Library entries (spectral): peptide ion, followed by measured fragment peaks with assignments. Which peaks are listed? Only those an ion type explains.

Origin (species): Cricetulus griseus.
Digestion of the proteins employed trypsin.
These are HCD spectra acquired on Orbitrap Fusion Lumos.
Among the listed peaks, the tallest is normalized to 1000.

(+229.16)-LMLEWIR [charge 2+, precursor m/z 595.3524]
  159.092   319 <imm W>
  175.119   594 <y1>
  230.170   1000 <tag ion>
  271.176   143 <y2-NH3>
  343.255   426 <b1>
  474.294   241 <b2>
  587.379   372 <b3>
  716.421   907 <b4>
  902.503   248 <b5>
Match confidence: very likely, 95%